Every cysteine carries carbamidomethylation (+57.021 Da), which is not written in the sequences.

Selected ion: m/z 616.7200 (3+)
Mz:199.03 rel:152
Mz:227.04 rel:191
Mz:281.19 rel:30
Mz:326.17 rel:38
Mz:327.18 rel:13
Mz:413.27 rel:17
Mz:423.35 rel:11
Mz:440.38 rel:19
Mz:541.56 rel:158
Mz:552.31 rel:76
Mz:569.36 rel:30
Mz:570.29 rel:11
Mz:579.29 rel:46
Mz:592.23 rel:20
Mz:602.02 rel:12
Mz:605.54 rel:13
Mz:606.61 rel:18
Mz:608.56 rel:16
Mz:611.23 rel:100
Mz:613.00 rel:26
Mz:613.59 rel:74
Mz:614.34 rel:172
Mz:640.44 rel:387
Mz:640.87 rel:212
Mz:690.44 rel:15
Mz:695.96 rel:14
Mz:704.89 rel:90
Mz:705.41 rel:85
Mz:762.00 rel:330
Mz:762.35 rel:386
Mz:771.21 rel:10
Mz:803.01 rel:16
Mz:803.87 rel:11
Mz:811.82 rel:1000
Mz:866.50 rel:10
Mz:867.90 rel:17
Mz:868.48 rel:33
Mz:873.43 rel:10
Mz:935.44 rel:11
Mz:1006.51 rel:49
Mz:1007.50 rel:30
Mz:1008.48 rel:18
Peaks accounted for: [(281.19, "y8(3+)"), (640.44, "y12(2+)"), (704.89, "y13(2+)"), (762.35, "y14(2+)"), (811.82, "y15(2+)"), (541.56, "y15(3+)"), (868.48, "y16(2+)"), (579.29, "y16(3+)"), (227.04, "b2"), (326.17, "b3"), (569.36, "b5"), (552.31, "b5-17"), (199.03, "a2"), (570.29, "b5+i")]
What it could be:
- ILVNEPVEIVGIRPTAK, 90%
Modifications: none
Molecular formula: C84H146N22O24
Precursor error: +27.1 ppm
Intensity explained: 66%
Backbone bonds with an ion: 6 of 16
Protein: Elongation factor Tu (dsmv_3653, S7T7J2)
Precursor neutral mass: 1847.138 Da
Residues whose order the peaks leave open: P6-I9, V10-K17

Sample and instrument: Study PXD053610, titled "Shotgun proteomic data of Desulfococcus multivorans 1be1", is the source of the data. The sample was taken from Desulfococcus multivorans DSM 2059. The sample: strain: 1be1 (DSM 2059); material: cells; extract: whole-cell lysate, tryptic digest (soluble proteins, shotgun). For digestion, trypsin was used. MS used: Bruker Daltonics amaZon series. Fragment tolerance: 0.5 m/z.